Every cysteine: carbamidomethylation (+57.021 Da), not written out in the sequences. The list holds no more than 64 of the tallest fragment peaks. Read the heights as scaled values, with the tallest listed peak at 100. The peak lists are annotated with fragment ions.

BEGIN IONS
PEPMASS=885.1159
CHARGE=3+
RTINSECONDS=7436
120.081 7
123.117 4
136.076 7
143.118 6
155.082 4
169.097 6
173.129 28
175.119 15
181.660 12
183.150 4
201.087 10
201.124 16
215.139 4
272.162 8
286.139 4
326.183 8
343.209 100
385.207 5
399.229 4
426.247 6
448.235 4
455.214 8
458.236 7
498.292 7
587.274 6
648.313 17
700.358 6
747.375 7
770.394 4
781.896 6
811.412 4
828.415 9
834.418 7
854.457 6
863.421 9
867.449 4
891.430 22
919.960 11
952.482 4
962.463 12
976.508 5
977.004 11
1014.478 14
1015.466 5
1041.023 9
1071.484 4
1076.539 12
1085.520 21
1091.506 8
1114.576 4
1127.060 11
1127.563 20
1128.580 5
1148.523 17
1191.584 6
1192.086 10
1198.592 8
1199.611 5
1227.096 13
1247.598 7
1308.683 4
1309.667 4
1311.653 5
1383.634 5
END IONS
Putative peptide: not identified
Neutral mass: 2652.326 Da

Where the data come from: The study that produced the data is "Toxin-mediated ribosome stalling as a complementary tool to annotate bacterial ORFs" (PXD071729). Sample origin: Mycobacterium tuberculosis H37Rv. Proteolysis: trypsin. Instrument of acquisition: Orbitrap Eclipse.